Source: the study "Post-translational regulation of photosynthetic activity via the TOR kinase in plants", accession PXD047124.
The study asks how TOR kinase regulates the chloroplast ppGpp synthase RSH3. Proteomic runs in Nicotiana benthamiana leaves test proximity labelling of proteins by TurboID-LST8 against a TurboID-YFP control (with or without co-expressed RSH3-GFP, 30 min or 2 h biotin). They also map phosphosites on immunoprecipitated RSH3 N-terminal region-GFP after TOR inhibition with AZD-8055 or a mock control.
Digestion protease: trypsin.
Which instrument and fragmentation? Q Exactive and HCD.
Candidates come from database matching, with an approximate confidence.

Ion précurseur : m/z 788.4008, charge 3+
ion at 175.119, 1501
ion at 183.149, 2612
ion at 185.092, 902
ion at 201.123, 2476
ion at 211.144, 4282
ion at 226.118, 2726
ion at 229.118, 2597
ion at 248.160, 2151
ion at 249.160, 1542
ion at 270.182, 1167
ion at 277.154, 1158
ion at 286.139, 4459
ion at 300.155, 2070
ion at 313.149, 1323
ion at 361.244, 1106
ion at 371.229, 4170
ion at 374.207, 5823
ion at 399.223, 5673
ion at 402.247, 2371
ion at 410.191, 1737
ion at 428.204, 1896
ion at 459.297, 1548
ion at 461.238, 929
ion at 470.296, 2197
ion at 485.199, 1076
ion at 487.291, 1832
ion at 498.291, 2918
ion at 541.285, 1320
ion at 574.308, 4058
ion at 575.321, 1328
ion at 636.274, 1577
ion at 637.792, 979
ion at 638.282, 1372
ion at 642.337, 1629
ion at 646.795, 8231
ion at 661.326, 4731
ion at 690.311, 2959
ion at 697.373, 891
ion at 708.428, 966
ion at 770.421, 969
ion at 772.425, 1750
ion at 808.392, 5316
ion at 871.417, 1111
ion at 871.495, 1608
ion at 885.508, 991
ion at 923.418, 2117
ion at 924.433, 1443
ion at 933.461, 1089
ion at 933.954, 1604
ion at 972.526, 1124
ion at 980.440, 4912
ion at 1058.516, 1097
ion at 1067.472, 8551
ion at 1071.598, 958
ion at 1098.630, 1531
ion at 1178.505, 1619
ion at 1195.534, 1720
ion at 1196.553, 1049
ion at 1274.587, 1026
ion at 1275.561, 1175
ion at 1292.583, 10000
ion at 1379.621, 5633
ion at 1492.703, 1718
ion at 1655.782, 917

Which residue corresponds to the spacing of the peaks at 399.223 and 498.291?
The match is valine (V): gap 99.068, residue mass 99.068.

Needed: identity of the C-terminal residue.
Arginine, i.e. R.

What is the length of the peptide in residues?
22 residues.

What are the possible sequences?
VEGLVPIYISPQSGDFSGDNIR, probability 99%

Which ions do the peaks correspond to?
175.119 (y1); 183.149 (PI-CO internal); 185.092 (SP internal); 201.123 (a2); 211.144 (PI internal); 226.118 (PQ internal); 229.118 (b2); 249.160 (IY-CO internal); 270.182 (GLV internal); 277.154 (IY internal); 286.139 (b3); 300.155 (EGL internal); 313.149 (SPQ internal); 371.229 (a4); 374.207 (PIY internal); 399.223 (b4); 402.247 (y3); 461.238 (YISP internal); 470.296 (a5); 485.199 (PQSGD internal); 487.291 (PIYI internal); 498.291 (b5); 637.792 (y12-H2O++); 638.282 (y12-NH3++); 646.795 (y12++); 661.326 (y6); 690.311 (y13++); 708.428 (b7); 808.392 (y7); 871.495 (b8); 923.418 (y8); 933.461 (y17++); 980.440 (y9); 1067.472 (y10); 1071.598 (b10); 1178.505 (y11-NH3); 1195.534 (y11); 1275.561 (y12-NH3); 1292.583 (y12); 1379.621 (y13); 1492.703 (y14)

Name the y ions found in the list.
y1, y3, y6, y7, y8, y9, y10, y11, y12, y13, y14 and y17.